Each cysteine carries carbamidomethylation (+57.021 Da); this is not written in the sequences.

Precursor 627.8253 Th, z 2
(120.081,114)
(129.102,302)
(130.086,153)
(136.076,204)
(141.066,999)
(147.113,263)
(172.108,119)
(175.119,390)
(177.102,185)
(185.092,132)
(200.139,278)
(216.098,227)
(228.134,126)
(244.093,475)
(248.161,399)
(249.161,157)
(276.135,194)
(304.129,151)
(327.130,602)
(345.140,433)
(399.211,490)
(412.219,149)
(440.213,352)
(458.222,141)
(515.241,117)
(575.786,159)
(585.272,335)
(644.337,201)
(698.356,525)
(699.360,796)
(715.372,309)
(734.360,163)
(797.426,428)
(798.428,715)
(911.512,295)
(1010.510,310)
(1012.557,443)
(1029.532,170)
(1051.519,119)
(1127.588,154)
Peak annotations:
| m/z | ion |
|---|---|
| 175.119 | y1 |
| 698.356 | y6 |
| 797.426 | y7 |
| 399.211 | y7++ |
| 345.140 | b4 |
| 458.222 | b5 |
| 327.130 | b4-H2O |
| 440.213 | b5-H2O |
Best candidate: DTGALVVETGHR
Confidence in the match: 65%
Alternative assignments: something unlisted, 35%
Measured neutral mass: 1253.636 Da

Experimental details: The peptides come from proteins digested with trypsin. Acquisition: HCD on Q Exactive Plus.